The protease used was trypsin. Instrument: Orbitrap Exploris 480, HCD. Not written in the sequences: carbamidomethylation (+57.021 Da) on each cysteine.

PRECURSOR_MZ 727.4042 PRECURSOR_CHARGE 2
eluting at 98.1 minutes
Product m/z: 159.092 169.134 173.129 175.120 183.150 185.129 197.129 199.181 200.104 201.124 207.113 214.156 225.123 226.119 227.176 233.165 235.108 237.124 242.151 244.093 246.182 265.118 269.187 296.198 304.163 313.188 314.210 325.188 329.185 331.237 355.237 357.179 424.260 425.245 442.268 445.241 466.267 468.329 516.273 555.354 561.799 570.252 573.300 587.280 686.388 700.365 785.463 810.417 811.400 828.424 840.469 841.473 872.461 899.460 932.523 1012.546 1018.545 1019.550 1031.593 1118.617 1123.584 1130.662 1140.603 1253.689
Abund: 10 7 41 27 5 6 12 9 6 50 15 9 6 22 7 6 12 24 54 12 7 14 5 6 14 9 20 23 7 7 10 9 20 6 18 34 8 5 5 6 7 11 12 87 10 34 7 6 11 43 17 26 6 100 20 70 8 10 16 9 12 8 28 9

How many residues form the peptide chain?
Peptide length = 13 residues.

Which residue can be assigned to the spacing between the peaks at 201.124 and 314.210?
The two peaks differ by 113.086; this matches leucine or isoleucine (L/I), residue mass 113.084.

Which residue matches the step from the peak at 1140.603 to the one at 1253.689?
Gap of 113.086 observed, consistent with residue mass 113.084 for leucine or isoleucine (L/I).

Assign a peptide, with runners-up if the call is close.
SLLQLAQLPGEER 0.99

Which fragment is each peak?
173.129 a2
175.120 y1
185.129 internal LA
199.181 internal LL-28
200.104 internal AQ
201.124 b2
214.156 internal LQ-28
227.176 internal LL
242.151 internal LQ
296.198 b3-18
304.163 y2
313.188 internal QLA
314.210 b3
355.237 internal LLQ
424.260 b4-18
425.245 b4-17
442.268 b4
555.354 b5
561.799 y10-18^2+
570.252 y5-17
587.280 y5
700.365 y6
810.417 y7-18
811.400 y7-17
828.424 y7
899.460 y8
1012.546 y9
1123.584 y10-17
1140.603 y10
1253.689 y11

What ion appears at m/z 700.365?
For m/z 700.365, the assignment is y6: the last 6 residues (LPGEER), charge 1+.